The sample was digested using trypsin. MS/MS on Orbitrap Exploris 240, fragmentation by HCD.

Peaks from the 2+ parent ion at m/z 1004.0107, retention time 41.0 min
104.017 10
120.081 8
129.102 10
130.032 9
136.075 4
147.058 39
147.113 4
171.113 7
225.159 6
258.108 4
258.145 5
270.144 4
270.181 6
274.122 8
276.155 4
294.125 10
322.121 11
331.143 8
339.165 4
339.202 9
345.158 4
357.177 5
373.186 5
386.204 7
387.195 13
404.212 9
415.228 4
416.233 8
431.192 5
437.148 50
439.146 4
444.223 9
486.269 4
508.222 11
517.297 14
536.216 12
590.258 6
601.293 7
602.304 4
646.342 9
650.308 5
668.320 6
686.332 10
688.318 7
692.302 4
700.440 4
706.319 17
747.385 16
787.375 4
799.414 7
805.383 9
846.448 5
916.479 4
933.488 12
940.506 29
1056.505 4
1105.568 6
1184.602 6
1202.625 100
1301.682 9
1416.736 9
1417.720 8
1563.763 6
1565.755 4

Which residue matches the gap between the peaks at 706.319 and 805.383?
The gap is 99.064, which matches valine (V), residue mass 99.068.

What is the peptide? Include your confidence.
LGVC[Propionamide]FDVPTASVTEIQEK
Chance of being right: 90%

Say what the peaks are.
immonium F: 120.081
y1-H2O: 129.102
y1: 147.113
b2: 171.113
QE internal: 258.108
y2-H2O: 258.145
PTA internal: 270.144
b3: 270.181
VC[Propionamide] internal: 274.122
y2: 276.155
C[Propionamide]F-CO internal: 294.125
C[Propionamide]F internal: 322.121
GVC[Propionamide] internal: 331.143
PTAS internal: 357.177
y3-H2O: 386.204
y3: 404.212
a4: 416.233
C[Propionamide]FD internal: 437.148
b4: 444.223
y4: 517.297
VC[Propionamide]FD internal: 536.216
y5: 646.342
b6-H2O: 688.318
b6: 706.319
y6: 747.385
b7-H2O: 787.375
b7: 805.383
y7: 846.448
y8: 933.488
b10-H2O: 1056.505
y10: 1105.568
y11-H2O: 1184.602
y11: 1202.625
y12: 1301.682
y13: 1416.736
y14: 1563.763

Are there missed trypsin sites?
The peptide contains none.